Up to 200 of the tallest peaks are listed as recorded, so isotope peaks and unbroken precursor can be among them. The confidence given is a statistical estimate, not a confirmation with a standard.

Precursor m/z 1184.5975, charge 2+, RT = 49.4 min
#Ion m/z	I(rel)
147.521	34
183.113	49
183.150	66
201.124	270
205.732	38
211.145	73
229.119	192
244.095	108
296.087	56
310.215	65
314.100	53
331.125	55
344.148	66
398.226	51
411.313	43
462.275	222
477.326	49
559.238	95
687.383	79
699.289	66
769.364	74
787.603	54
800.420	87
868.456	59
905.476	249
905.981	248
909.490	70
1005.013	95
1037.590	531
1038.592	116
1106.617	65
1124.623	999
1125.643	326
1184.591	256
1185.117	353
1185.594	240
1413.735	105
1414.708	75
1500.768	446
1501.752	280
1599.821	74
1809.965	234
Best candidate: DLDQSPLVSSSDSPPRPQPAFK
Certainty: probable, 90%
PTMs: none
Precursor mass error: +4.1 ppm
Explained intensity: 71%
Backbone bonds with an ion: 10 of 21
Source protein: Reticulon-4 (RTN4, Q9NQC3)
Position in protein: 3-24
Species: Homo sapiens
Neutral mass: 2367.180 Da
Order not shown by the fragments: D1-L2, Q4-S5, P6-L7, S10-D12, P14-R16, P17-Q18, P19-K22
Marked peaks:
- 183.15: internal PL-28
- 201.12: a2
- 211.15: internal PL
- 229.12: b2
- 244.10: internal DQ
- 310.22: internal PLV
- 331.13: internal DQS
- 344.15: b3
- 462.28: y4
- 559.24: b5
- 687.38: y6
- 769.36: b7
- 800.42: y15(2+)
- 868.46: b8
- 905.48: y17(2+)
- 905.98: y17(2+) isotope
- 1037.59: y9
- 1038.59: y9 isotope
- 1106.62: y10-18
- 1124.62: y10
- 1184.59: p(2+)
- 1413.74: y13
- 1500.77: y14
- 1599.82: y15
- 1809.97: y17

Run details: The sample under study is from Homo sapiens. Fragmentation technique: HCD.